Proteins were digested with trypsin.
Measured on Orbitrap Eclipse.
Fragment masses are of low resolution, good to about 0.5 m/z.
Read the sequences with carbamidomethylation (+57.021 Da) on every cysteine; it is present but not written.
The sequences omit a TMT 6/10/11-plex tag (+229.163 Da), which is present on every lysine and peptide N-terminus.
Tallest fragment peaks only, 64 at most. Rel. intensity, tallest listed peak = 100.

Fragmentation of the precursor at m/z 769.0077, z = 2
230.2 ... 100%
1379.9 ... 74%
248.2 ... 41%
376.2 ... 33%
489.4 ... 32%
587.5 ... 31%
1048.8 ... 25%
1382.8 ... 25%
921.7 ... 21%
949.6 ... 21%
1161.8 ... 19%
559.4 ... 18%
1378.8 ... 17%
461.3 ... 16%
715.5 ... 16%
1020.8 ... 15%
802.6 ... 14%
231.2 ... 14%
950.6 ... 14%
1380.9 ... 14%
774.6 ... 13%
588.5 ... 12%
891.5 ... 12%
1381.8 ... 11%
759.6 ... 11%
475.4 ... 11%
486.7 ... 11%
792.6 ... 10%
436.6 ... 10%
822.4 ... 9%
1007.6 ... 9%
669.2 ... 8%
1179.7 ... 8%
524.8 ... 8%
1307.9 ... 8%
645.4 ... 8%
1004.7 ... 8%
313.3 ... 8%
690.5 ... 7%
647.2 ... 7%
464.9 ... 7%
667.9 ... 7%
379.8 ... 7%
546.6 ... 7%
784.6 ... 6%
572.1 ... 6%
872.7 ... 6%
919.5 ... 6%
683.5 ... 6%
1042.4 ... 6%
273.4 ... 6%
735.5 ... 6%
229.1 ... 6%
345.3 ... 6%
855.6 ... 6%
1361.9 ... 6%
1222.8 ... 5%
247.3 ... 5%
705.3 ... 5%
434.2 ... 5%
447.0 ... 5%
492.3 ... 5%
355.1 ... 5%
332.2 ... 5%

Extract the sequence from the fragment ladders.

The precursor ion at m/z 769.0077 carries charge 2+, so its neutral mass is 1536.001 Da.

y series, read from the C-terminus, beginning at water plus a proton (19.018):
y1 376.2: +357.2 = K(+229.16)
y2 489.4: +113.2 = L/I
y4 735.5: +246.1 = a gap, perhaps D + M, or F + V, or M(+15.99) + V
y6 950.6: +215.1 = a gap, perhaps N + T, or Q + S
Last y ion to MH+: 586.4 = K(+229.16) with the terminal +229.16

b series, read from the N-terminus, starting from a proton (1.007):
b1 587.5: +586.5 = K(+229.16) with the terminal +229.16
b2 715.5: +128.0 = Q
b3 802.6: +87.1 = S
b4 949.6: +147.0 = F
b5 1048.8: +99.2 = V
b6 1161.8: +113.0 = L/I
End of the b ladder to MH+ - H2O: 357.2 = K(+229.16)

KQSFVLK, calculated mass 1536.001 Da, is the peptide that was matched. Caveat: nothing in these steps tells L from I.

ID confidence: confident, 99%
Marked peaks: [(376.2, "y1"), (475.4, "b4^2"), (489.4, "y2"), (559.4, "a1"), (587.5, "b1"), (715.5, "b2"), (735.5, "y4"), (774.6, "a3"), (784.6, "b3-H2O"), (802.6, "b3"), (921.7, "a4"), (949.6, "b4"), (950.6, "y6"), (1048.8, "b5"), (1161.8, "b6")]